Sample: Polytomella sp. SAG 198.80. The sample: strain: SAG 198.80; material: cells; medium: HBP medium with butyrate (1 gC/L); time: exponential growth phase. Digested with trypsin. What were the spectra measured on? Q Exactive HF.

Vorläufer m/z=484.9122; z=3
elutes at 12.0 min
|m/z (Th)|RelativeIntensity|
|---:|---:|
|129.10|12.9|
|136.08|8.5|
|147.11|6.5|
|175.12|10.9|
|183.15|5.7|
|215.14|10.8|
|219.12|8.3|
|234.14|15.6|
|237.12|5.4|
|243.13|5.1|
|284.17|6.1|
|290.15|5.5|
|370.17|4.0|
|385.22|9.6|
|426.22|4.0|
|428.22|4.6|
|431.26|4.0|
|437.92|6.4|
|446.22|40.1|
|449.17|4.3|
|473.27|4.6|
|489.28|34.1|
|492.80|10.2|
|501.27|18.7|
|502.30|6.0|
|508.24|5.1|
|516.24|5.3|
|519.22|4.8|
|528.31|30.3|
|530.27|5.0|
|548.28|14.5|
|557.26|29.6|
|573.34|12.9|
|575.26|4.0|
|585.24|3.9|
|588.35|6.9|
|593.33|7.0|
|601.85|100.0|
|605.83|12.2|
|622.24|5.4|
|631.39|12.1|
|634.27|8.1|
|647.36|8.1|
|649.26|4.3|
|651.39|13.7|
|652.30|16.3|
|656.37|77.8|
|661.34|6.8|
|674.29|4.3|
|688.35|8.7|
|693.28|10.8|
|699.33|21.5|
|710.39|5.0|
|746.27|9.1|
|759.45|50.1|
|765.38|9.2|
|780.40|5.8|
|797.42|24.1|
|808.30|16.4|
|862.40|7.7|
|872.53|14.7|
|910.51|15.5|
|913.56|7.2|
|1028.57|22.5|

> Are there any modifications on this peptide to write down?
Yes, it carries deamidation on N4.

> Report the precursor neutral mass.
1451.715 Da, i.e. (m/z − 1.00728) × 3.

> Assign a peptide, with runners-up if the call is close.
TYKN(deam)GSIIEPDSK (very likely, 95%)

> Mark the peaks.
m/z 129.10: y1-H2O
m/z 136.08: imm Y
m/z 147.11: y1
m/z 234.14: y2
m/z 237.12: a2
m/z 428.22: y4-H2O
m/z 446.22: y4
m/z 508.24: b4
m/z 557.26: y5-H2O
m/z 575.26: y5
m/z 634.27: b6-H2O
m/z 652.30: b6
m/z 688.35: y6
m/z 765.38: b7

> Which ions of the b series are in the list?
b4, b6 and b7.